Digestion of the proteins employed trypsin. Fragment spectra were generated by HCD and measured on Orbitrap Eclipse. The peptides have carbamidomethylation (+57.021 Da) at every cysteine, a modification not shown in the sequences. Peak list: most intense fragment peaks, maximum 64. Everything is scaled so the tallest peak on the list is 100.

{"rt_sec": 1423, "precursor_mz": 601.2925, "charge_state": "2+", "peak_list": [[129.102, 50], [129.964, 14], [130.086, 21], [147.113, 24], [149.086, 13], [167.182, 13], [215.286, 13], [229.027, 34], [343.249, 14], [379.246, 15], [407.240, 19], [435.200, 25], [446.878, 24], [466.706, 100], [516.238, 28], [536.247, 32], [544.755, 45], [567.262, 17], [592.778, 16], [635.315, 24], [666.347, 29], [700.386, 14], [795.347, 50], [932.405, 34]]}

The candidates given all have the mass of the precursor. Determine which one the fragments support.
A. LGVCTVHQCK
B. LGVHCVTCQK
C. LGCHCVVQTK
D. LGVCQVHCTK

B, peptide LGVHCVTCQK. Matching b and y ions: 6 for A, 12 for B, 3 for C and 5 for D.

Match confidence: near certain
Peaks accounted for: y1-H2O = 129.102, y1-NH3 = 130.086, y1 = 147.113, a4 = 379.246, b4 = 407.240, y3 = 435.200, y7++ = 466.706, y8++ = 516.238, y4 = 536.247, y9++ = 544.755, b5 = 567.262, prec-NH3++ = 592.778, y5 = 635.315, b6 = 666.347, y6 = 795.347, y7 = 932.405